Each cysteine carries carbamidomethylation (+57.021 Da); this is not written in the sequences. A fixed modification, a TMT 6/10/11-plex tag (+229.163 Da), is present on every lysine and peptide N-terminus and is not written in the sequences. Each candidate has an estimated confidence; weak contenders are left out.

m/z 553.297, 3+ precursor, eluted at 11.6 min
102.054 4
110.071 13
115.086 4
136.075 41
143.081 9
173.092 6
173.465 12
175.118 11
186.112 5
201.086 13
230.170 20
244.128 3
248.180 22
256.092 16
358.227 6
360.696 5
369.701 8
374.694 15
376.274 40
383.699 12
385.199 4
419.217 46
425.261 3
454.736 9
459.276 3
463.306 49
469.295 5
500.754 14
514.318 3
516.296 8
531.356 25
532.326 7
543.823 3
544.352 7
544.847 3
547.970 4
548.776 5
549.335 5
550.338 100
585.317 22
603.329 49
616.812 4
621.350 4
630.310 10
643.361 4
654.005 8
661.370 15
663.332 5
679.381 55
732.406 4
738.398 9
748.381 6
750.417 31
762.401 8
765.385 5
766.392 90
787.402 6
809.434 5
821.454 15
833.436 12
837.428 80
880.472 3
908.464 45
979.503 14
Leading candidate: QTGSYAAAESSK (99%)
Calculated monoisotopic mass: 1656.8725 Da
Protein match: Tetratricopeptide SHNi-TPR domain-containing protein (CTHT_0062470, G0SE53)
Taxon: Chaetomium thermophilum
Precursor neutral mass: 1656.869 Da
Peaks accounted for: 376.274 y1; 463.306 y2; 550.338 y3; 679.381 y4; 750.417 y5; 821.454 y6; 358.227 b1; 459.276 b2; 516.296 b3; 603.329 b4; 766.392 b5; 837.428 b6; 908.464 b7; 979.503 b8; 532.326 y3-H2O; 661.370 y4-H2O; 732.406 y5-H2O; 585.317 b4-H2O; 748.381 b5-H2O; 738.398 a5; 809.434 a6; 880.472 a7; 115.086 internal-AA-CO; 143.081 internal-AA; 173.092 internal-AE-CO; 201.086 internal-AE; 102.054 Imm-E; 136.075 Imm-Y; 230.170 cleaved tag

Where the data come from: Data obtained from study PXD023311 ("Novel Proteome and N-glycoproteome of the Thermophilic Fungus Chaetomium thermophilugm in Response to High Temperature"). The material is from Thermochaetoides thermophila. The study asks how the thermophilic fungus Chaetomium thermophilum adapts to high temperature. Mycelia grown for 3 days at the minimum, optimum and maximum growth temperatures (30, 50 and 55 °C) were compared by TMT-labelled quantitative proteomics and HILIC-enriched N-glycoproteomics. Recorded for this sample: strain: CGMCC 3.17990; material: mycelium; medium: CCM medium; time: 3 days growth; temperature: 30, 50 and 55 °C mixed in one TMT set; fraction: 14. enzyme=trypsin. Mass spectrometer Q Exactive Plus, fragmentation HCD.